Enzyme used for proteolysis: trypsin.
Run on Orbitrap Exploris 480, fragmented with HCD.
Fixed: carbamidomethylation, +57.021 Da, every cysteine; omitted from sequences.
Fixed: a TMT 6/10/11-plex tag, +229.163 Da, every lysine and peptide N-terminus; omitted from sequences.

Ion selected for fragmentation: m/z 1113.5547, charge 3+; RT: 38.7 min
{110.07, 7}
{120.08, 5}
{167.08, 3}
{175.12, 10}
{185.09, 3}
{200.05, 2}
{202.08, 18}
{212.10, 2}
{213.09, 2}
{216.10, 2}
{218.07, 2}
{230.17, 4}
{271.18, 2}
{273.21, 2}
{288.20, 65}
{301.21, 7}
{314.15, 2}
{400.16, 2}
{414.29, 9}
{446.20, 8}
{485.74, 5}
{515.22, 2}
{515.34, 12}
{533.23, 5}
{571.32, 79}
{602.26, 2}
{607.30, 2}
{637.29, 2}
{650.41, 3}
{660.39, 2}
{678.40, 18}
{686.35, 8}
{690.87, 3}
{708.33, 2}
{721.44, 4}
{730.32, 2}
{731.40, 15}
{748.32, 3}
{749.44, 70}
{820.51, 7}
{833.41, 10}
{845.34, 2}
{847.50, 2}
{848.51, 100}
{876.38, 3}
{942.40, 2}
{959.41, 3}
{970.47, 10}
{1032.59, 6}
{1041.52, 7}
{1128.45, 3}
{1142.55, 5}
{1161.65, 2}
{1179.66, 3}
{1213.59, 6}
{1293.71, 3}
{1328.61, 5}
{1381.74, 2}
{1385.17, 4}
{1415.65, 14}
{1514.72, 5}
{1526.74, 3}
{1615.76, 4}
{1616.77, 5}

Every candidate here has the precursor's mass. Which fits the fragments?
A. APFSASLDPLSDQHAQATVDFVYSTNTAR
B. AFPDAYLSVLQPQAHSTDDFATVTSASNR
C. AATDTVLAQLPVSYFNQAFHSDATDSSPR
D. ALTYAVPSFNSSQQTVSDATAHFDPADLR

It's D: ALTYAVPSFNSSQQTVSDATAHFDPADLR. Matched b and y ions by option: 2 for A, 3 for B, 2 for C and 25 for D.

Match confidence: 99%
Peak identities: 848.51 = b6+; 571.32 = y5+; 749.44 = b5+; 288.20 = y2+; 678.40 = b4+; 1415.65 = y13+; 515.34 = b3+; 970.47 = y8+; 175.12 = y1+; 833.41 = y7+; 414.29 = b2+; 446.20 = int. PSFN; 686.35 = y6+; 820.51 = a6+; 110.07 = immonium H; 1041.52 = y9+; 301.21 = b1+; 1032.59 = b8+; 1213.59 = y11+; 1142.55 = y10+; 1514.72 = y14+; 485.74 = y8++; 120.08 = immonium F; 1328.61 = y12+; 533.23 = int. PSFNS; 1616.77 = y15+ isotope; 230.17 = tag ion; 1615.76 = y15+; 721.44 = a5+; 650.41 = a4+; 1179.66 = b9+; 1293.71 = b10+; 185.09 = int. PS; 167.08 = int. PS-H2O; 400.16 = int. HFD; 660.39 = b4-H2O+; 273.21 = a1+; 708.33 = y13++; 607.30 = y11++; 213.09 = int. DP; 216.10 = int. SQ; 271.18 = y2-NH3+; 1161.65 = b9-H2O+